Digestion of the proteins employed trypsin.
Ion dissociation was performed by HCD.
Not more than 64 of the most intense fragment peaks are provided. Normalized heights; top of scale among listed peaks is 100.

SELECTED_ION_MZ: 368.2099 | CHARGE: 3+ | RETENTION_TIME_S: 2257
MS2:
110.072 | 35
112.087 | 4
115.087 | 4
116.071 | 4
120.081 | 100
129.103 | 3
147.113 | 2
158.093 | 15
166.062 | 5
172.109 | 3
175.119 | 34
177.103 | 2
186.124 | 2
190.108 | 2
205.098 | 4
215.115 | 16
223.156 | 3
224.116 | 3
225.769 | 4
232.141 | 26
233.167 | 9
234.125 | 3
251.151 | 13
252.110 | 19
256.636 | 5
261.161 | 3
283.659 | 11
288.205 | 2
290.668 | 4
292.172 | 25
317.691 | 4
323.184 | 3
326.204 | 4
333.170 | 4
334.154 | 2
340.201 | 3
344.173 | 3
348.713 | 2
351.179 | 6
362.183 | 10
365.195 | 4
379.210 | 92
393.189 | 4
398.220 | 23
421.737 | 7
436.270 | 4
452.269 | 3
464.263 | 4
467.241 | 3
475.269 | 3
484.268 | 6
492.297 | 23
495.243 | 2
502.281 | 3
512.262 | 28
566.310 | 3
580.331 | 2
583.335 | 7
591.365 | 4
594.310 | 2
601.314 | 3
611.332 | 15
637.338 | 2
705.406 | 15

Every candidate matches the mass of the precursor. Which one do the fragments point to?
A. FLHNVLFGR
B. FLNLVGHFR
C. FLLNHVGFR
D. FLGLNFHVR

A

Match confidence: high
Labelled peaks:
mz,ion
120.081,imm F
379.210,y3
110.072,imm H
175.119,y1
512.262,b4
232.141,y2
398.220,b3
492.297,y4
252.110,internal HN
215.115,y2-NH3
158.093,y1-NH3
705.406,y6
611.332,b5
251.151,internal LH
362.183,y3-NH3
233.167,a2
421.737,y7++
583.335,a5
484.268,a4
351.179,internal HNV
256.636,b4++
205.098,internal FG
365.195,internal LHN
112.087,imm R-NH3
464.263,internal LHNV
591.365,y5
224.116,internal HN-CO
223.156,internal LH-CO
475.269,y4-NH3
261.161,b2
594.310,b5-NH3
177.103,internal FG-CO
190.108,y3++